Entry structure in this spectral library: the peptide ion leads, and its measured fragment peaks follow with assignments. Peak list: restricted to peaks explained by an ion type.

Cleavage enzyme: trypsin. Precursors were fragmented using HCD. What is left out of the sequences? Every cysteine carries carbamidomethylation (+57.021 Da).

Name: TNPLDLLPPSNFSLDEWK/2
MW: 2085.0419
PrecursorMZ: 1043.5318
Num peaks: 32
159.09 16 imm(W)
183.15 50 int PL-28
211.14 23 int PL
216.10 58 b2
313.15 21 b3
325.19 24 int NPL
326.17 275 int PLD
342.21 29 int LDL
409.20 21 b4-17
426.24 18 b4
439.26 163 int PLDL
462.24 23 y3
523.25 41 b5-18
524.24 34 b5-17
541.26 85 b5
552.34 60 int PLDLL
636.34 71 b6-18
637.33 47 b6-17
654.35 122 b6
660.32 36 y11^2
749.42 50 b7-18
750.41 21 b7-17
767.43 76 b7
777.38 23 y6
924.43 22 y7
1125.52 35 y9
1222.57 75 y10
1301.62 74 y11-18
1319.63 999 y11
1432.70 86 y12
1545.80 31 y13
1660.81 18 y14
Estimated confidence: 99%

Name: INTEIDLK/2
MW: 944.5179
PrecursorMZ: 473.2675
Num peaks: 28
102.06 136 imm(E)
129.10 716 y1-18
130.09 348 y1-17
147.11 802 y1
200.14 249 a2
201.12 135 int ID-28
211.11 265 b2-17
213.09 112 int TE-18
216.10 232 int NT
228.14 474 b2
229.12 109 int ID
231.10 259 int TE
242.19 92 y2-18
260.20 999 y2
311.17 64 b3-18
327.13 106 int NTE-18
345.14 80 int NTE
358.16 83 int EID
375.22 375 y3
407.72 85 y7-18^2
408.22 84 y7-17^2
488.31 444 y4
617.35 231 y5
669.31 88 b6-17
718.40 855 y6
814.43 169 y7-18
815.42 502 y7-17
832.44 890 y7
Estimated confidence: 99%

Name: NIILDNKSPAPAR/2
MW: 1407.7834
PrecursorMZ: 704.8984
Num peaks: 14
175.12 98 y1
200.14 999 a2
228.13 757 b2
341.22 232 b3
343.21 82 y3
511.30 208 y5
591.34 149 y11^2
598.33 289 y6
726.43 87 y7
840.47 244 y8
938.48 82 y9-17
955.49 452 y9
1068.59 551 y10
1181.67 384 y11
Estimated confidence: 99%

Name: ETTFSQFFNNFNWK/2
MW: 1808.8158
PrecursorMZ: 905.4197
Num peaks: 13
159.09 714 imm(W)
213.09 321 b2-18
314.14 999 b3-18
447.24 359 y3
461.20 412 b4-18
566.25 298 b5
594.30 309 y4
708.35 280 y5
822.39 480 y6
823.35 362 b7-18
969.45 651 y7
1116.52 984 y8
1331.62 803 y10
Estimated confidence: 99%